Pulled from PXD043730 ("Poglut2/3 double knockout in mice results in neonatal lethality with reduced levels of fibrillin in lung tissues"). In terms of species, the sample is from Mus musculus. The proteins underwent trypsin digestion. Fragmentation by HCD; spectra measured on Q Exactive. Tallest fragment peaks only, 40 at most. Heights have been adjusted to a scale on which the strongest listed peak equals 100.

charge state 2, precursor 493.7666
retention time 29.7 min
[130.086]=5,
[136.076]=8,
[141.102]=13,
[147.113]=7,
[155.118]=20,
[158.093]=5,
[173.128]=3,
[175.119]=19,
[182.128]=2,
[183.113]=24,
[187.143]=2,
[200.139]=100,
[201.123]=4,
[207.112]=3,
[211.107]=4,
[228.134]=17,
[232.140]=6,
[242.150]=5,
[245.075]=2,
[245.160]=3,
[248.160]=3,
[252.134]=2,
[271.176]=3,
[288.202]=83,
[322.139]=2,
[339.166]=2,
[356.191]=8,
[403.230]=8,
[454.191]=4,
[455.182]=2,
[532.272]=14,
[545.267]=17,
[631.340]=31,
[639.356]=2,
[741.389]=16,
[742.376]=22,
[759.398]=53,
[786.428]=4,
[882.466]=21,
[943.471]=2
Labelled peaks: 175.119 = y1+ | 288.202 = y2+ | 403.230 = y3+ | 532.272 = y4+ | 631.340 = y5+ | 759.398 = y6+ | 228.134 = b2+ | 356.191 = b3+ | 158.093 = y1-NH3+ | 271.176 = y2-NH3+ | 741.389 = y6-H2O+ | 742.376 = y6-NH3+ | 211.107 = b2-NH3+ | 339.166 = b3-NH3+ | 200.139 = a2+ | 242.150 = int IQ | 245.075 = int ED
Best match: NIQVEDIR
Confidence: very strong
Formula: C41H71N13O15
Calculated mass: 985.5193 Da
Precursor error: -0.6 ppm
Bond coverage: 6 of 7
Protein: Lysyl oxidase homolog 2 (Loxl2, P58022)
Taxon: Mus musculus
Neutral mass: 985.519 Da
Peptide ends: one end was not made by the enzyme
Residues whose order the peaks leave open: N1-I2